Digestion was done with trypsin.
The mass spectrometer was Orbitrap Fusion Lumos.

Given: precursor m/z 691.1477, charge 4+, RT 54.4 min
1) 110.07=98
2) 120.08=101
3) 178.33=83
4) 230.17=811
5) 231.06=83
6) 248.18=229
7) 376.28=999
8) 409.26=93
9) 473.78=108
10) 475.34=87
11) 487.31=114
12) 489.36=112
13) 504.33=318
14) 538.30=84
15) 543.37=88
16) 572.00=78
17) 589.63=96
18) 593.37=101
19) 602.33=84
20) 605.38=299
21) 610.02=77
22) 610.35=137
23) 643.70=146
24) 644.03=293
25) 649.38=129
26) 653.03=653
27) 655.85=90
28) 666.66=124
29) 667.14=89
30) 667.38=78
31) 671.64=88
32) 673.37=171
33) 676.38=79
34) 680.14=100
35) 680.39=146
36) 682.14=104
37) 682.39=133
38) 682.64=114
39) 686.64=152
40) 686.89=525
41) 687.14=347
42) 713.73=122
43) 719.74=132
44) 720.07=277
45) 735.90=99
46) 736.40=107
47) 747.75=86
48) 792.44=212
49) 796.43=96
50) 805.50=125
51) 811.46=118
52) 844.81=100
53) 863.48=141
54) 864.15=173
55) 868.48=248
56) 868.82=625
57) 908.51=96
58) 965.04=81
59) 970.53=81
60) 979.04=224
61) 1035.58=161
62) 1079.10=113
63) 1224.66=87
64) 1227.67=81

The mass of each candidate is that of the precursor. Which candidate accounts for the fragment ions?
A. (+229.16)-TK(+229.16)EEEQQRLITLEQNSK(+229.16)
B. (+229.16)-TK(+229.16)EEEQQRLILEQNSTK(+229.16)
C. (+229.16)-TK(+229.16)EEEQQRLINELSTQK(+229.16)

Answer: C

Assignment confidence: confident
Peaks accounted for: 376.28 y1, 504.33 y2, 605.38 y3, 805.50 y5, 908.51 y13++, 409.26 b3++, 473.78 b4++, 538.30 b5++, 602.33 b6++, 572.00 b10+++, 610.02 b11+++, 979.04 b12++, 653.03 b12+++, 1035.58 b13++, 1079.10 b14++, 719.74 b14+++, 487.31 y2-NH3, 735.90 b8-NH3++, 792.44 b9-NH3++, 970.53 b12-NH3++, 686.64 precursor-H2O++++, 686.89 precursor-NH3++++, 230.17 cleaved tag, 610.35 b11+++ isotope, 687.14 precursor-NH3++++ isotope, 720.07 b14+++ isotope, 736.40 b8-NH3++ isotope